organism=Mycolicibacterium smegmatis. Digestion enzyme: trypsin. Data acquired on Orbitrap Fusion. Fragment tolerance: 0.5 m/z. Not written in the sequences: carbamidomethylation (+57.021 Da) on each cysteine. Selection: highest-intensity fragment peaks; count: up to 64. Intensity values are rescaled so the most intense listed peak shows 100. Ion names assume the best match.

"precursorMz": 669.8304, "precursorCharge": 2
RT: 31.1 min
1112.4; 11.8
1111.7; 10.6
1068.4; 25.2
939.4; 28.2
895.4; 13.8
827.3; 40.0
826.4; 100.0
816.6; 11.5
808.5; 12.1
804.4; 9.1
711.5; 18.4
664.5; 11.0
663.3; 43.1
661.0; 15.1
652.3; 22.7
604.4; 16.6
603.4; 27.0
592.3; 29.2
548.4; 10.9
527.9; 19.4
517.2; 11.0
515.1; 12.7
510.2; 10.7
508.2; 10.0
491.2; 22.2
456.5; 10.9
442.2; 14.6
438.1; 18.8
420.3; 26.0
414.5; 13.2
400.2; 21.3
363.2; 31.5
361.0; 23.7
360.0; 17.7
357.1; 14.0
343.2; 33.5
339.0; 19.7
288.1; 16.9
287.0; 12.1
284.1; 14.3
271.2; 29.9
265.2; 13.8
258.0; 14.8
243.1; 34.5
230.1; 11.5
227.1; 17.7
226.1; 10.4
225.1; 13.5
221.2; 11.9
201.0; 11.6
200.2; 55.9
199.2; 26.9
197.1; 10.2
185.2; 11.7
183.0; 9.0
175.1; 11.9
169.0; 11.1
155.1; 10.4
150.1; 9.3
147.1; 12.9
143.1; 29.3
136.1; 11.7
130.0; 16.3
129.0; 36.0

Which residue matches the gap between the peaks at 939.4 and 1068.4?
Spacing 129.0 -> glutamate (E), residue mass 129.0.

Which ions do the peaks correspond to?
147.1 (y1 +K); 363.2 (y3 +SE); 420.3 (y4 +G); 491.2 (y5 +A); 592.3 (y6 +T); 663.3 (y7 +A); 826.4 (y8 +Y); 939.4 (y9 +I); 1068.4 (y10 +E); 143.1 (b2 +AA); 200.2 (b3 +G); 271.2 (b4 +A); 400.2 (b5 +E); 129.0 (y1-H2O); 243.1 (a4); 661.0 (precursor-H2O++); 136.1 (imm Y); 827.3 (y8 13C)

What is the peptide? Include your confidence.
AAGAEIYATAGSEK
Probability: 99%

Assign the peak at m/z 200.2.
m/z 200.2 corresponds to b3, i.e. the first 3 residues (AAG), charge 1+.

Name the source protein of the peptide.
Mycocerosic acid synthase-like polyketide synthase (pks5, A0R1E8), residues 1581 to 1594 (not unique: other genes encoding it, 1).